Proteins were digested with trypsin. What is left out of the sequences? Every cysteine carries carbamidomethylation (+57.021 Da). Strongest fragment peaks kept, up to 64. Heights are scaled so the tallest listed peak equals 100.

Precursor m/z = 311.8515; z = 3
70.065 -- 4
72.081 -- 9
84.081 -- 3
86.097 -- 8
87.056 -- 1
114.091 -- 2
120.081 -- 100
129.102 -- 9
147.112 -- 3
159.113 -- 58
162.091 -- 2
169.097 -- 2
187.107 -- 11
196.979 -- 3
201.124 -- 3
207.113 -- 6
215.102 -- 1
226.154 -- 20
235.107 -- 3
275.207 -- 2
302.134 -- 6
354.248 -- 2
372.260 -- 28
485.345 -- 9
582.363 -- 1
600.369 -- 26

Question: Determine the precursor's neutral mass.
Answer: The value is 932.533 Da, the product of (m/z − 1.00728) and 3.

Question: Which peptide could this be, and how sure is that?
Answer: FSVDLPKK, probability 99%

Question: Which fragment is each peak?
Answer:
m/z 147.112: y1
m/z 275.207: y2
m/z 372.260: y3
m/z 485.345: y4
m/z 600.369: y5
m/z 235.107: b2
m/z 129.102: y1-H2O
m/z 354.248: y3-H2O
m/z 582.363: y5-H2O
m/z 207.113: a2
m/z 159.113: SV-CO internal
m/z 169.097: SV-H2O internal
m/z 187.107: SV internal
m/z 215.102: VD internal
m/z 226.154: PK internal
m/z 302.134: SVD internal
m/z 70.065: immonium P
m/z 72.081: immonium V
m/z 84.081: immonium K-NH3
m/z 86.097: immonium L/I
m/z 120.081: immonium F

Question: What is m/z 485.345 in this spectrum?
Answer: m/z 485.345 is labelled y4, which refers to the last 4 residues (LPKK), charge 1+.